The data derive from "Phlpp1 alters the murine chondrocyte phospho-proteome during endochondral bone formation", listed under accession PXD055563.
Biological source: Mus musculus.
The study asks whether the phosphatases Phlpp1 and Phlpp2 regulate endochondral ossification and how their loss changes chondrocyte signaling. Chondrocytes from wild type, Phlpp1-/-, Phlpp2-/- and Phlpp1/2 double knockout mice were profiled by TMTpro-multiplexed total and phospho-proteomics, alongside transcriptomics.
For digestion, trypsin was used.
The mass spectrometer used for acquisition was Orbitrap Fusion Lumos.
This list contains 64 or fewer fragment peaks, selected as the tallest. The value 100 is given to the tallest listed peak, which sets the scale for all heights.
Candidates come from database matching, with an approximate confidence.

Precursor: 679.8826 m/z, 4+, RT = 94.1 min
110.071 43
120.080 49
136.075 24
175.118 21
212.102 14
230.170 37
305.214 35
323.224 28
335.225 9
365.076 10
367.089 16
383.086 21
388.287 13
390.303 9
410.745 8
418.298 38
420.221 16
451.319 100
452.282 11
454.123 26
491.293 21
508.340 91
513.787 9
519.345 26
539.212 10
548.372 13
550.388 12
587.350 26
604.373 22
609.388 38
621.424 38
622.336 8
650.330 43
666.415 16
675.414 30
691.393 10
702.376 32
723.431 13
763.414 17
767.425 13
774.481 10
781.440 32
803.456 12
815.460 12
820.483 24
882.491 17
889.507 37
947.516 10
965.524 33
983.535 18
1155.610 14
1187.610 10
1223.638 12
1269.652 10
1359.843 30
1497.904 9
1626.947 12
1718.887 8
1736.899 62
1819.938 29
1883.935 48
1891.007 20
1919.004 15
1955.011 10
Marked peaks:
mz,ion
451.319,y1+ +K(+304.21)
508.340,y2+ +G
621.424,y3+ +L
491.293,b1+ +(+304.21)-W
604.373,b2+ +L
675.414,b3+ +A
774.481,b4+ +V
889.507,b5+ +D
513.787,b6++ +H
1155.610,b7+ +E
1269.652,b8+ +N
1736.899,b12+
1883.935,b13+ +M(+15.99)
1497.904,y11-CH4SO+
1626.947,y12-CH4SO+
1718.887,b12-H2O+
1819.938,b13-CH4SO+
1919.004,b14-CH4SO+
110.071,immonium H
305.214,cleaved tag
Top candidate: (+304.21)-WLAVDHENVRPDM(+15.99)VLLGK(+304.21) - 99%
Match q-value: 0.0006
Source protein: Ornithine aminotransferase, mitochondrial (Oat, P29758)
Protein positions: 275-292
Neutral mass: 2715.501 Da
Order not shown by the fragments: V9-D12, V14-L15
Looks chimeric with: (+304.21)-LTFDTTFSPNTGK(+304.21), charge 3, m/z 679.71; its peaks: b2+ 519.345, y3+ 609.388, b3+ 666.415, y4+ 723.431, b4+ 781.440, y5+ 820.483, b5+ 882.491, b6+ 983.535